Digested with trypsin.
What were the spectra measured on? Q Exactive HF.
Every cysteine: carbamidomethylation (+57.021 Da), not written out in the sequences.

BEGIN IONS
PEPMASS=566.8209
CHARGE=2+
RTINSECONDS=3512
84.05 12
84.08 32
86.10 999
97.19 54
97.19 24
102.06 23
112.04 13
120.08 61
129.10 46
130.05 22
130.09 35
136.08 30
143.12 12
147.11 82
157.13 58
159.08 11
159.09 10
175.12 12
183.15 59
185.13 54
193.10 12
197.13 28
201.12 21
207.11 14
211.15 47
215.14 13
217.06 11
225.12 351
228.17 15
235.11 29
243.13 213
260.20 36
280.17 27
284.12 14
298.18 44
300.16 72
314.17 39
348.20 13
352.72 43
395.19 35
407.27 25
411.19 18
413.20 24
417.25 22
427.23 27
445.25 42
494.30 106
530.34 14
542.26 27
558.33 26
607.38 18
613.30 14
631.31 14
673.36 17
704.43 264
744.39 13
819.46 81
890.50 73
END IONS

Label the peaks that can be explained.
84.08 -> imm. K-NH3, 86.10 -> imm. L/I, 102.06 -> a1, 120.08 -> imm. F, 129.10 -> y1-H2O, 130.05 -> b1, 130.09 -> y1-NH3, 147.11 -> y1, 157.13 -> int. LA-CO, 183.15 -> int. PI-CO, 185.13 -> int. LA, 201.12 -> int. IS, 207.11 -> int. SF-CO, 211.15 -> int. PI, 215.14 -> a2, 225.12 -> b2-H2O, 235.11 -> int. SF, 243.13 -> b2, 260.20 -> y2, 280.17 -> int. PIS-H2O, 284.12 -> int. ADP, 298.18 -> int. PIS, 300.16 -> int. LAD, 314.17 -> b3, 348.20 -> int. ISF, 352.72 -> y6++, 407.27 -> y3, 411.19 -> b4-H2O, 413.20 -> int. DPIS, 445.25 -> int. PISF, 494.30 -> y4, 558.33 -> int. PISFL, 607.38 -> y5, 704.43 -> y6, 819.46 -> y7, 890.50 -> y8

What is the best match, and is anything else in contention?
[Acetyl]-SLADPISFLK (confidence 99%)